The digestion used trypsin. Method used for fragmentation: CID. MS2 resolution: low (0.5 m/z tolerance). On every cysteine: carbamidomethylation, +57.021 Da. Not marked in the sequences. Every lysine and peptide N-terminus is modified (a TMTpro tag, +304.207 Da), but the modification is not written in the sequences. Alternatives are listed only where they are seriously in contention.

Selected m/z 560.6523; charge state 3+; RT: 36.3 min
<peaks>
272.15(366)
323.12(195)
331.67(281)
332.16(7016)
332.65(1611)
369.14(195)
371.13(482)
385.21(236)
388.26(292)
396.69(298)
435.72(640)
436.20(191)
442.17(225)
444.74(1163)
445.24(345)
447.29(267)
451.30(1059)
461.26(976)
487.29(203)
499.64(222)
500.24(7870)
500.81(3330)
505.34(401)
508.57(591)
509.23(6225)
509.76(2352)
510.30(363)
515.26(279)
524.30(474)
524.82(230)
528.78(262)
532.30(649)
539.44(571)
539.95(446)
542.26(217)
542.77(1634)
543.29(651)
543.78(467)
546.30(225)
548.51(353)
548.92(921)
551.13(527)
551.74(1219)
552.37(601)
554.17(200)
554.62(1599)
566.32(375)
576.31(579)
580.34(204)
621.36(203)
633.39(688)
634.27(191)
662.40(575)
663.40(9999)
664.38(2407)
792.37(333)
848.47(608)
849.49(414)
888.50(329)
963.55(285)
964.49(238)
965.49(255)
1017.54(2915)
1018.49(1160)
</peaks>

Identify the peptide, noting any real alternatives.
SLAGPGTEPDK
Probability correct: 99%

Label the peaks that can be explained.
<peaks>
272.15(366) [none]
323.12(195) [none]
331.67(281) [none]
332.16(7016) [y3 2+]
332.65(1611) [none]
369.14(195) [none]
371.13(482) [none]
385.21(236) [none]
388.26(292) [none]
396.69(298) [none]
435.72(640) [none]
436.20(191) [none]
442.17(225) [none]
444.74(1163) [b7 2+]
445.24(345) [none]
447.29(267) [y5 2+]
451.30(1059) [y1]
461.26(976) [none]
487.29(203) [b2-H2O]
499.64(222) [none]
500.24(7870) [b8-H2O 2+]
500.81(3330) [none]
505.34(401) [b2]
508.57(591) [none]
509.23(6225) [b8 2+]
509.76(2352) [none]
510.30(363) [none]
515.26(279) [none]
524.30(474) [y7 2+]
524.82(230) [none]
528.78(262) [none]
532.30(649) [none]
539.44(571) [none]
539.95(446) [none]
542.26(217) [none]
542.77(1634) [none]
543.29(651) [none]
543.78(467) [none]
546.30(225) [none]
548.51(353) [none]
548.92(921) [b9-H2O 2+]
551.13(527) [none]
551.74(1219) [none]
552.37(601) [none]
554.17(200) [none]
554.62(1599) [precursor-H2O 3+]
566.32(375) [y2]
576.31(579) [b3]
580.34(204) [none]
621.36(203) [none]
633.39(688) [b4]
634.27(191) [b4 M+1]
662.40(575) [none]
663.40(9999) [y3]
664.38(2407) [y3 M+1]
792.37(333) [y4]
848.47(608) [none]
849.49(414) [none]
888.50(329) [b7]
963.55(285) [none]
964.49(238) [none]
965.49(255) [none]
1017.54(2915) [b8]
1018.49(1160) [b8 M+1]
</peaks>

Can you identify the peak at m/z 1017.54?
m/z 1017.54: b8, the first 8 residues (SLAGPGTE), charge 1+.

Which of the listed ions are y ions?
y1, y2, y3, y4, y5 and y7.